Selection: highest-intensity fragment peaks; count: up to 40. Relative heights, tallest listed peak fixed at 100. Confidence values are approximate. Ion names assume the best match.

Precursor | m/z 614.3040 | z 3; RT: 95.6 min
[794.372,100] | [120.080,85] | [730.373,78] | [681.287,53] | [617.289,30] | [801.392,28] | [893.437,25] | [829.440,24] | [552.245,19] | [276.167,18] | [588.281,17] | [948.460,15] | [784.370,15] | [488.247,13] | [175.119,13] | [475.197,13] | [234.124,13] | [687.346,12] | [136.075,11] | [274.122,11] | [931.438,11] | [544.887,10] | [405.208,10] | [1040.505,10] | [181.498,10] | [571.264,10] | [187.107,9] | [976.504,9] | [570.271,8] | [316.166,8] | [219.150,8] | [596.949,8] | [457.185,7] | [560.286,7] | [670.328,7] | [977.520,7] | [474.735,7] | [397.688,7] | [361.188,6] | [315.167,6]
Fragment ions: 120.08 (F immonium), 175.12 (y1), 274.12 (b2), 276.17 (y2), 315.17 (int(NSL)), 361.19 (int(VNF)), 397.69 (y6++), 405.21 (y3), 457.19 (b4-H2O), 475.20 (b4), 488.25 (y4-CH4SO), 552.25 (y4), 560.29 (a5), 570.27 (b5-H2O), 588.28 (b5), 617.29 (y5-CH4SO), 670.33 (b6-NH3), 681.29 (y5), 687.35 (b6), 730.37 (y6-CH4SO), 784.37 (b7-NH3), 794.37 (y6), 801.39 (b7), 829.44 (y7-CH4SO), 893.44 (y7), 931.44 (b8-NH3), 948.46 (b8), 976.50 (y8-CH4SO), 1040.51 (y8)
Shortlist:
1. LC(cam)NSLVNFVLEM(ox)ETR (confidence 0.99)
PTMs: carbamidomethylation on C2 and oxidation on M12
Chemical formula: C78H129N21O26S2
Monoisotopic mass: 1839.8859 Da
Mass error: +2.3 ppm
Intensity explained: 87%
Bond coverage: 12 of 14
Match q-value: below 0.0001
Organism: Pisum sativum
Order not fixed by the main ion series: L1-C2, N3-S4

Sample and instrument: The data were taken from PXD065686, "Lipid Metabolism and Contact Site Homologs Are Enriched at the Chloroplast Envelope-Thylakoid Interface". The analysed material came from Lathyrus oleraceus. Sample details: material: chloroplast membrane fraction; extract: sucrose gradient membrane fraction, in-gel tryptic digest. The enzyme used for digestion was trypsin. The instrument used was Orbitrap Eclipse.